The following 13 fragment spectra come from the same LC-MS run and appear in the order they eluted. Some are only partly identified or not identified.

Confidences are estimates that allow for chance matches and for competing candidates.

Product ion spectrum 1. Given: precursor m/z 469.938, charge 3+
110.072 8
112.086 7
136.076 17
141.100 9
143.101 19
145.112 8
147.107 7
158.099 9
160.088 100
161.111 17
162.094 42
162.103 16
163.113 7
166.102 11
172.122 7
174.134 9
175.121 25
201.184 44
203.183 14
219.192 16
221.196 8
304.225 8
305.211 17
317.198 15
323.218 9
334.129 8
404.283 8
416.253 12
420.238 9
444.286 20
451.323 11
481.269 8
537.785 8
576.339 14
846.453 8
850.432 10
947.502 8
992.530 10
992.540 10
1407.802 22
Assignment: (itraq8)-RPTFGELQR
P(correct): 0.90
Next best: nothing close
Calculated mass: 1406.7937 Da | Share of listed intensity explained: 16%
Fragment assignments: imm. R-NH3 (112.086), y(1) (175.121), whole tag (305.211), y(7) (850.432), y(8) (947.502), b(6) (992.540), precursor (1407.802)

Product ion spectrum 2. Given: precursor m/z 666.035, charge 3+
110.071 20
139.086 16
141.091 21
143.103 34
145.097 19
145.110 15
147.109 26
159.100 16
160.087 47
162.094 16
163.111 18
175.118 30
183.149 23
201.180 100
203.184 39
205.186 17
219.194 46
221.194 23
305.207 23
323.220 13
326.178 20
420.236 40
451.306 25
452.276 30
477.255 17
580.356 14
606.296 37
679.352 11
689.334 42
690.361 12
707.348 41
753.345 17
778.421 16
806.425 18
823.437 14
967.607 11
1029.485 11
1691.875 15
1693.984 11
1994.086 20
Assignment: (itraq8)-K(itraq8)TEYISTEFNR
P(correct): 0.90
Next best: nothing close
Calculated mass: 1995.0887 Da | Share of listed intensity explained: 7%
Fragment assignments: y(1) (175.118), y(6) (753.345), b(3) (967.607), y(8) (1029.485)

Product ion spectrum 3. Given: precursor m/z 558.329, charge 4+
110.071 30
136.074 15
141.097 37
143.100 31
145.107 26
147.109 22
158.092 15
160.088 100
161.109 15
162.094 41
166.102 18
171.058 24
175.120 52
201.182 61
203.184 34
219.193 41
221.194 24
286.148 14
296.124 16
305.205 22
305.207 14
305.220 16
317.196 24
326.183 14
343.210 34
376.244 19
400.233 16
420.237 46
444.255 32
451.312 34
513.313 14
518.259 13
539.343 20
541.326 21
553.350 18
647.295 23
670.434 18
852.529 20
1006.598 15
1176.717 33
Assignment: (itraq8)-DK(itraq8)PGVAPDTALLTPAR
P(correct): 0.99
Next best: nothing close
Calculated mass: 2229.2942 Da | Share of listed intensity explained: 27%
Fragment assignments: y(1)-NH3 (158.092), y(1) (175.120), y(3)-NH3 (326.183), y(3) (343.210), b(1) (420.237), y(4) (444.255), b(5)++ (553.350), y(6) (670.434), b(2) (852.529), b(4) (1006.598), b(6) (1176.717)

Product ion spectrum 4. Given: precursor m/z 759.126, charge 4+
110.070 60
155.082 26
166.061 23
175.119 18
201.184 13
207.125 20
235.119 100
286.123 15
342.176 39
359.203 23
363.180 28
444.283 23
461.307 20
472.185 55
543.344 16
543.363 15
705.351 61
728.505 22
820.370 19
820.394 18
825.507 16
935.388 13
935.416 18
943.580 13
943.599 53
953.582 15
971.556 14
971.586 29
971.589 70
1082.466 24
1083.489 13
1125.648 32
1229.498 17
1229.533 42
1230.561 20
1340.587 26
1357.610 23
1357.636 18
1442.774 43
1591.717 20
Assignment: (itraq8)-RVPVSQPGMADPHQFFDDTSSAPSR
P(correct): 0.99
Next best: nothing close
Calculated mass: 3032.4717 Da | Share of listed intensity explained: 76%
Fragment assignments: imm. H (110.070), internal PG (155.082), y(1) (175.119), internal PH-CO (207.125), internal PH (235.119), internal PGM (286.123), y(3)-NH3 (342.176), y(3) (359.203), internal PHQ (363.180), b(1) (461.307), internal PGMAD (472.185), b(2)-NH3 (543.363), y(7) (705.351), y(8) (820.370), y(9) (935.416), a(6) (943.599), b(6)-H2O (953.582), b(6) (971.589), y(10) (1082.466), b(8) (1125.648), y(11) (1229.533), y(12)-NH3 (1340.587), y(12) (1357.610), b(11) (1442.774), y(14) (1591.717)

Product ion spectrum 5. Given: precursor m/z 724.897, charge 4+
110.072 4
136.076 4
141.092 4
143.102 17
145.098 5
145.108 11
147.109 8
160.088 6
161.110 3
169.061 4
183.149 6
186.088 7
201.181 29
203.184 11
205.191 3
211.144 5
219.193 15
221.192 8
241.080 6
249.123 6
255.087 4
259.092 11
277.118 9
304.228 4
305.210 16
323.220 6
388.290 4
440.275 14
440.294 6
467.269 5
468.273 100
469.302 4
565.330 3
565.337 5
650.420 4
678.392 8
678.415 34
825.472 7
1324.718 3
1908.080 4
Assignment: (itraq8)-YPLFEGQETGK(itraq8)K(itraq8)ETVEE
P(correct): 0.90
Next best: nothing close
Calculated mass: 2895.5634 Da | Share of listed intensity explained: 55%
Fragment assignments: imm. Y (136.076), internal PL-CO (183.149), internal GQ (186.088), internal PL (211.144), internal FE-CO (249.123), y(2)-H2O (259.092), internal FE (277.118), whole tag (305.210), a(1) (440.275), b(1) (468.273), b(2) (565.330), a(3) (650.420), b(3) (678.415), b(4) (825.472)

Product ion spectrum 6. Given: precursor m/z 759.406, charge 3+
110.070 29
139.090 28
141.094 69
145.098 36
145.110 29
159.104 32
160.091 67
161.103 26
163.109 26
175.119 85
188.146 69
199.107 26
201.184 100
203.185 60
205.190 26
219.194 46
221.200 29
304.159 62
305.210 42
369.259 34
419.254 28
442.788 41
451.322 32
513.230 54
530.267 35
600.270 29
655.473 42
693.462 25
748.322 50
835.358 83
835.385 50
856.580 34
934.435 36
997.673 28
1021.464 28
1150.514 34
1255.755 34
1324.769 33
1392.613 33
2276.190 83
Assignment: (itraq8)-K(itraq8)FLEESVSMSPEER
P(correct): 0.99
Next best: nothing close
Calculated mass: 2275.1980 Da | Share of listed intensity explained: 42%
Fragment assignments: y(1) (175.119), y(2) (304.159), b(1)++ (369.259), b(2)++ (442.788), y(4)-NH3 (513.230), y(4) (530.267), y(5)-NH3 (600.270), y(6) (748.322), y(7) (835.358), a(2) (856.580), y(8) (934.435), b(3) (997.673), y(9) (1021.464), y(10) (1150.514), b(5) (1255.755), b(6)-H2O (1324.769), y(12) (1392.613)

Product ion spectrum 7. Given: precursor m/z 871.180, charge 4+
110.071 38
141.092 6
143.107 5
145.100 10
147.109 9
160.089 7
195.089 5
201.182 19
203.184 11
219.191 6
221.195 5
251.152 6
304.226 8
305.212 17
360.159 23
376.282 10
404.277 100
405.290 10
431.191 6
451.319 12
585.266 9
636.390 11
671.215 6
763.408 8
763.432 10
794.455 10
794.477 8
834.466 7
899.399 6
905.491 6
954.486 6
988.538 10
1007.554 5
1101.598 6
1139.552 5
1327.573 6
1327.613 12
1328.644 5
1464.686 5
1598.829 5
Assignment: (itraq8)-VPFDAATLHTSTAMAAQHGMDDDGTGQK(itraq8)
P(correct): 0.90
Next best: nothing close
Calculated mass: 3480.6863 Da | Share of listed intensity explained: 60%
Fragment assignments: imm. H (110.071), internal HG (195.089), internal LH (251.152), whole tag (305.212), a(1) (376.282), b(1) (404.277), internal PFDA (431.191), y(1) (451.319), y(3) (636.390), b(4) (763.432), y(5) (794.477), b(5) (834.466), b(6) (905.491), b(7)-H2O (988.538), y(8) (1139.552), y(10) (1327.613), y(11) (1464.686), b(13)-H2O (1598.829)

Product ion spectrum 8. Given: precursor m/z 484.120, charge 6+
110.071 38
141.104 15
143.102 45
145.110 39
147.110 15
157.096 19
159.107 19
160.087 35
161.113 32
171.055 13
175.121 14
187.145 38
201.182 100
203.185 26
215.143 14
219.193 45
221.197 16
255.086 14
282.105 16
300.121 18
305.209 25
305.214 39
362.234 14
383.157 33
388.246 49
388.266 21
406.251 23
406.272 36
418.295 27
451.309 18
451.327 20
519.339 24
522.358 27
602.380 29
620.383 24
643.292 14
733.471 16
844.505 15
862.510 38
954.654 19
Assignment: (itraq8)-TITLEVEPSDTIENVK(itraq8)AK(itraq8)
P(correct): 0.90
Next best: nothing close
Calculated mass: 2898.6682 Da | Share of listed intensity explained: 24%
Fragment assignments: whole tag (305.209), b(1) (406.251), y(1) (451.327), b(2) (519.339), y(2) (522.358), b(3)-H2O (602.380), b(3) (620.383), b(4) (733.471), b(5)-H2O (844.505), b(5) (862.510), y(3) (954.654)

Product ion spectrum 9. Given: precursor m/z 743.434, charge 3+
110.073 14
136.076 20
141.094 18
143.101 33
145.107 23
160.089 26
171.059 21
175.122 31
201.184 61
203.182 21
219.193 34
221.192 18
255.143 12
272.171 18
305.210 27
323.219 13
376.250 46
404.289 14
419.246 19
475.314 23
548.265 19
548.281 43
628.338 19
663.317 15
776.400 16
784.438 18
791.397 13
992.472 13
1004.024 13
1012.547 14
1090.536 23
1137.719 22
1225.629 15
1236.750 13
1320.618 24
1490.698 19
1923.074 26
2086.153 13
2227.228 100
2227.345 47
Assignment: (itraq8)-AVPK(itraq8)PDLDSYVFLR
P(correct): 0.90
Next best: nothing close
Calculated mass: 2227.2826 Da | Share of listed intensity explained: 21%
Fragment assignments: imm. Y (136.076), y(1) (175.122), whole tag (305.210), b(1) (376.250), b(2) (475.314), y(6) (784.438), y(8) (1012.547), b(12)-H2O (1923.074)

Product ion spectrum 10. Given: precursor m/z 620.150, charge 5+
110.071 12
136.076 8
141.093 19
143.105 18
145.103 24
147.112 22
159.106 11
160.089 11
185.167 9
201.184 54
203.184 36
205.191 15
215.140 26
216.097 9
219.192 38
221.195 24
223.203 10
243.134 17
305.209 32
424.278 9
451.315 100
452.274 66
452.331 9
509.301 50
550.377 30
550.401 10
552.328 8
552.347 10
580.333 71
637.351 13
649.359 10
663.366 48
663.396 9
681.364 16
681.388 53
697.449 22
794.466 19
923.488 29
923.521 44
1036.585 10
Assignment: (itraq8)-FGATLEIVTDK(itraq8)SQEGSQFVK(itraq8)
P(correct): 0.99
Next best: nothing close
Calculated mass: 3095.7271 Da | Share of listed intensity explained: 57%
Fragment assignments: internal SQ (216.097), internal LE (243.134), whole tag (305.209), a(1) (424.278), y(1) (451.315), b(1) (452.274), b(2) (509.301), y(2) (550.377), a(3) (552.347), b(3) (580.333), b(4)-H2O (663.366), b(4) (681.388), y(3) (697.449), b(5) (794.466), b(6) (923.521), b(7) (1036.585)

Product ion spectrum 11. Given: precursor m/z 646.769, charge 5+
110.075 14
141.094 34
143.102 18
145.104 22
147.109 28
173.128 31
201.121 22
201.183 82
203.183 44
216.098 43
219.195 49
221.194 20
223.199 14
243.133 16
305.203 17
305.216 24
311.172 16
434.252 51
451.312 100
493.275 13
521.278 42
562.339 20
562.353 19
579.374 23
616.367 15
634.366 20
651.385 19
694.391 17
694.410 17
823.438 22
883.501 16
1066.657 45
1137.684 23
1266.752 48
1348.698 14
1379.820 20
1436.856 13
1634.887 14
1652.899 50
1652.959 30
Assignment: (itraq8)-ESLK(itraq8)AELGTDLLSQLSLEDQK(itraq8)
P(correct): 0.99
Next best: nothing close
Calculated mass: 3228.8221 Da | Share of listed intensity explained: 55%
Fragment assignments: internal SL-CO (173.128), internal SL (201.121), internal SQ (216.098), internal EL (243.133), b(1) (434.252), y(1) (451.312), b(2) (521.278), y(2)-NH3 (562.353), y(2) (579.374), b(3)-H2O (616.367), b(3) (634.366), y(3) (694.410), y(4) (823.438), b(11)++ (883.501), b(4) (1066.657), b(5) (1137.684), b(6) (1266.752), b(7) (1379.820), b(8) (1436.856), b(10)-H2O (1634.887), b(10) (1652.959)

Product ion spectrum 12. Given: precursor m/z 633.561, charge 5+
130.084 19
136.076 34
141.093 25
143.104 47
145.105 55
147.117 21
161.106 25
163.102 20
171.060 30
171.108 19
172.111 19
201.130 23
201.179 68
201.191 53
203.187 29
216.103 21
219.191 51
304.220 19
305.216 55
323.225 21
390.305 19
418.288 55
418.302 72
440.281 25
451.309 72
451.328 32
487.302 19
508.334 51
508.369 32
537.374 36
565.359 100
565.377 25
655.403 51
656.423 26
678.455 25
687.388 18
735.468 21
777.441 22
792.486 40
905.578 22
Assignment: (itraq8)-LFIGGLNTETNEK(itraq8)ALEAVFGK(itraq8)
P(correct): 0.90
Next best: nothing close
Calculated mass: 3162.8057 Da | Share of listed intensity explained: 36%
Fragment assignments: a(1) (390.305), b(1) (418.302), y(1) (451.309), y(2) (508.334), a(2) (537.374), b(2) (565.359), y(3) (655.403), b(3) (678.455), b(4) (735.468), b(5) (792.486), b(6) (905.578)

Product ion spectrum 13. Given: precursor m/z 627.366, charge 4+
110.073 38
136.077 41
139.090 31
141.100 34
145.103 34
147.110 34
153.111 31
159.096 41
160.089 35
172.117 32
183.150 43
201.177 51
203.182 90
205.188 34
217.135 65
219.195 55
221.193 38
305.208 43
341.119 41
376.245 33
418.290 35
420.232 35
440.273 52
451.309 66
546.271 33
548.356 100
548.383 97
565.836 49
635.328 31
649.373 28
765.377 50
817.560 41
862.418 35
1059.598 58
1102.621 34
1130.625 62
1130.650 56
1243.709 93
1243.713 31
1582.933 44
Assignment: (itraq8)-VRELEQALLASAEPFPK(itraq8)
P(correct): 0.60
Next best: nothing close
Fragment assignments: b(7)++ (565.836), b(6) (1059.598), b(7) (1130.650), b(8) (1243.713)

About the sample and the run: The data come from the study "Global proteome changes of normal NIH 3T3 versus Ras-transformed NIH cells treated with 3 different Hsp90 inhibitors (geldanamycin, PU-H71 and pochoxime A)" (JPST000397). Species: Mus musculus. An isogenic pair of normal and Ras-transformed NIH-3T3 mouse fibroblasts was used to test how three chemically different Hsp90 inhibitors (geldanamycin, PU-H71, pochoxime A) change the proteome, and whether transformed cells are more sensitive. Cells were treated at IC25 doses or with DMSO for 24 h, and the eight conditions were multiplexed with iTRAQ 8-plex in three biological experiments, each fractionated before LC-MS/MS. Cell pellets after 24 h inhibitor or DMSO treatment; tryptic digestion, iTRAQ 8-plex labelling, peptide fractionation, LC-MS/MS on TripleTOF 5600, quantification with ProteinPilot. Recorded for this sample: material: cultured fibroblast cells; time: 24 h treatment; medium: DMEM with 10% fetal bovine serum; mixed in run: normal NIH-3T3 and Ras-transformed NIH-3T3 cells treated with vehicle (DMSO), geldanamycin, PU-H71 or pochoxime A. The protease used was trypsin. Mass spectrometer: TripleTOF 5600.